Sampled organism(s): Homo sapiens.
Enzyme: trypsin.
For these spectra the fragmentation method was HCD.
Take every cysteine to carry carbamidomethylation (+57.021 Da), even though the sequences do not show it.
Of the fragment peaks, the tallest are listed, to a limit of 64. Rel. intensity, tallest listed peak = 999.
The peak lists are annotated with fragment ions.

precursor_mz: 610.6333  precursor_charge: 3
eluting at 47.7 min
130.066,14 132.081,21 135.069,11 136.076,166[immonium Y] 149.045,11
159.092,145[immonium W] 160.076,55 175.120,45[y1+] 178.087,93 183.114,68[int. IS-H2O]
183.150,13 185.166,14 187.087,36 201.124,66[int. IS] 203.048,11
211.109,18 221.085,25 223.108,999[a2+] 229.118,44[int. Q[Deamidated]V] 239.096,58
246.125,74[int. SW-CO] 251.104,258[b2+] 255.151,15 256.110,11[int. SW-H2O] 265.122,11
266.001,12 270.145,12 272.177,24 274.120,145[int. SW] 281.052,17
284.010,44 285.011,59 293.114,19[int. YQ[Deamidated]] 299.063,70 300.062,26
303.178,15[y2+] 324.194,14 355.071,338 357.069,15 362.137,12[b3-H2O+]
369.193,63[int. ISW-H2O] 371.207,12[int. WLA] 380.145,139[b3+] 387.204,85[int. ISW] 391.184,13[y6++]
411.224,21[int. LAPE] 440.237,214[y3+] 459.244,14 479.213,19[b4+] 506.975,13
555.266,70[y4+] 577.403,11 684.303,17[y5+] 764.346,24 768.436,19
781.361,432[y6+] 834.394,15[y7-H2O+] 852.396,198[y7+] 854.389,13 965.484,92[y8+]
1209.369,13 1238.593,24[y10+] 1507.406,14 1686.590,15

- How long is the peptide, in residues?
  Length: 15 residues.

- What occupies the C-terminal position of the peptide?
  Arginine, symbol R.

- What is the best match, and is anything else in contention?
  SYQ[Deamidated]VISWLAPEDHQR
How sure: very high
Other contenders: -

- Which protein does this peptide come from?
  UDP-glucuronosyltransferase 3A2 (UGT3A2, Q3SY77), residues 73 to 87.

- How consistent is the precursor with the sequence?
  The error is +2.0 ppm, given a calculated m/z of 610.6321.

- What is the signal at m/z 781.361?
  m/z 781.361 is due to y6+, that is, the last 6 residues (PEDHQR), charge 1+.

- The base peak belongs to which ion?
  The m/z 223.108 peak is a2+, meaning the first 2 residues (SY), charge 1+, minus CO.